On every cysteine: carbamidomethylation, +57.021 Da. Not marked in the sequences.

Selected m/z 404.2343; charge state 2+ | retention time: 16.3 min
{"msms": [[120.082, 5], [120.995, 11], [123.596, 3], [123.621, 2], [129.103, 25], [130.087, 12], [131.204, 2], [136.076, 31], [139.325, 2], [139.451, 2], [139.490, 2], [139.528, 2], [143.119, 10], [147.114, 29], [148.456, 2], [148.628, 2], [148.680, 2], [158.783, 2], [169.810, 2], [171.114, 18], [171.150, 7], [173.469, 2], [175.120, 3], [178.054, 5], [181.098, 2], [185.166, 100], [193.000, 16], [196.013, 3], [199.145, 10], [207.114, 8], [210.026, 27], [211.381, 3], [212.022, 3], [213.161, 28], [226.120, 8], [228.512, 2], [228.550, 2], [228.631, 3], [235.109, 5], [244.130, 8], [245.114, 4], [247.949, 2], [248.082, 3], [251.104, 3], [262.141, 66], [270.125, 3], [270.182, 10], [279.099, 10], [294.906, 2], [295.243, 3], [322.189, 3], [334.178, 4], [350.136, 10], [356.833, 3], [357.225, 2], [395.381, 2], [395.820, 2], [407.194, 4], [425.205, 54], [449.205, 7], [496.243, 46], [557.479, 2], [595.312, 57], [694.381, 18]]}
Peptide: IVVAYDK (secure, 99%)
Chemical formula: C38H62N8O11 | Calculated monoisotopic mass: 806.4538 Da | Explained intensity: 79% | Bond coverage: 6 of 6 | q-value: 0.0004 | Measured neutral mass: 806.454 Da | Residues whose order the peaks leave open: none
Matched peaks: 147.11 -> y1, 262.14 -> y2, 425.21 -> y3, 496.24 -> y4, 595.31 -> y5, 694.38 -> y6, 213.16 -> b2, 129.10 -> y1-H2O, 130.09 -> y1-NH3, 244.13 -> y2-H2O, 245.11 -> y2-NH3, 407.19 -> y3-H2O, 185.17 -> a2, 143.12 -> int. VA-CO, 171.11 -> int. VA, 171.15 -> int. VV-CO, 199.15 -> int. VV, 207.11 -> int. AY-CO, 235.11 -> int. AY, 251.10 -> int. YD-CO, 270.18 -> int. VVA, 279.10 -> int. YD, 334.18 -> int. VAY, 350.14 -> int. AYD, 449.21 -> int. VAYD, 136.08 -> imm. Y

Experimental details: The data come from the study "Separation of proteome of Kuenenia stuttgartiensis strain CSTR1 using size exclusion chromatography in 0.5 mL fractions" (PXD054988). This sample is of Candidatus Kuenenia stuttgartensis origin. Sample conditions: run type: fraction series; strain: CSTR1; material: cell extract; extract: size exclusion fraction F18 (0.5 mL); fraction: F18. For digestion, trypsin was used. For these measurements the instrument was Orbitrap Fusion and fragmentation was done by HCD.